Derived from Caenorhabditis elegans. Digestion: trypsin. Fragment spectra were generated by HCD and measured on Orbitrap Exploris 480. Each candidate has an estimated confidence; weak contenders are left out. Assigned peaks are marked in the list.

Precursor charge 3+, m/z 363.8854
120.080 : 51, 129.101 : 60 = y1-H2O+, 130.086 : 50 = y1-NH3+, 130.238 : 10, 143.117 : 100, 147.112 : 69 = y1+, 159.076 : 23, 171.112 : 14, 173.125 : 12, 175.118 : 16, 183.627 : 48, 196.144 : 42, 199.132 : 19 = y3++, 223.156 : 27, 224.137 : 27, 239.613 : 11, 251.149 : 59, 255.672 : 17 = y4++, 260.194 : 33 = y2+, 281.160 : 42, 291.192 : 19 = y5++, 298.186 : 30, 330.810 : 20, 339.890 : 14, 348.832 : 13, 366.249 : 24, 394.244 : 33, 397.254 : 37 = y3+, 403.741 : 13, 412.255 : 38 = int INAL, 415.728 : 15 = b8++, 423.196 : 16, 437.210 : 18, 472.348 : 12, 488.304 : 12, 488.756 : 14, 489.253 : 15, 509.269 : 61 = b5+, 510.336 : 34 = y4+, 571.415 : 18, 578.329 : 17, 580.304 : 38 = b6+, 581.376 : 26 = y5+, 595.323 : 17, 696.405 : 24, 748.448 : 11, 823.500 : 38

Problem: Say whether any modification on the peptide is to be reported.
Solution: Yes. To report: cyclisation to pyroglutamate on the N-terminus.

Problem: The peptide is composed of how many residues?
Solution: It has 10 residues.

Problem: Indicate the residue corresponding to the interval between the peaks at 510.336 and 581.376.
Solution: Between the peaks lies a gap of 71.040, matching alanine (A), for which the residue mass is 71.037.

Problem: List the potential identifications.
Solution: [Gln->pyro-Glu]-QLGINALHIK (99%)

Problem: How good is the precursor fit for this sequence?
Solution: Theoretical m/z = 363.8854, thus error = +0.1 ppm.

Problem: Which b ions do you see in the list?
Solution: b5, b6 and b8.

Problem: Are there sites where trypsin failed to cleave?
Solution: There are none.